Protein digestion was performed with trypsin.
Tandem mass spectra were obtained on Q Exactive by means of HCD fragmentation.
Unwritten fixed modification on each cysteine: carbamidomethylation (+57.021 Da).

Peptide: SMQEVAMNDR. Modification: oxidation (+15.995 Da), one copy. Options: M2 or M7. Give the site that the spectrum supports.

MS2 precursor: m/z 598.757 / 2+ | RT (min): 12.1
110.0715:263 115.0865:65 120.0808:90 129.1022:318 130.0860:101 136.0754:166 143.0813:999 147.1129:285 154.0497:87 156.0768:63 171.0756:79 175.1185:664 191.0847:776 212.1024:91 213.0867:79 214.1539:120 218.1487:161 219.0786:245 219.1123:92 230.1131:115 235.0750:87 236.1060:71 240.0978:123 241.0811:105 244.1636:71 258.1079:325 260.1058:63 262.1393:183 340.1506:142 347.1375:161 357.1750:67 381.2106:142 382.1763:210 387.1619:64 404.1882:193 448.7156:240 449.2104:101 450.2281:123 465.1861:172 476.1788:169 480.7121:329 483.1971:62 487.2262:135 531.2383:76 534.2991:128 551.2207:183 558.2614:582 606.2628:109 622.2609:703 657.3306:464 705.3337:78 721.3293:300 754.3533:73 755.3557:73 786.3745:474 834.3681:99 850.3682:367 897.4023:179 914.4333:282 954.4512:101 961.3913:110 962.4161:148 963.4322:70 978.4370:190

The position is M7, as in SMQEVAM[Oxidation]NDR. The modification must be on M7, not on M2, to fit y5 at 622.2609, y6 at 721.3293 and y7 at 850.3682.

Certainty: 0.99
Peak assignments:
mz,ion
175.12,y1
404.19,y3
551.22,y4
622.26,y5
721.33,y6
850.37,y7
978.44,y8
219.08,b2
347.14,b3
476.18,b4
387.16,y3-NH3
487.23,y4-CH4SO
558.26,y5-CH4SO
657.33,y6-CH4SO
786.37,y7-CH4SO
914.43,y8-CH4SO
961.39,y8-NH3
480.71,y8-H2O(2+)
191.08,a2
357.18,internal-QEV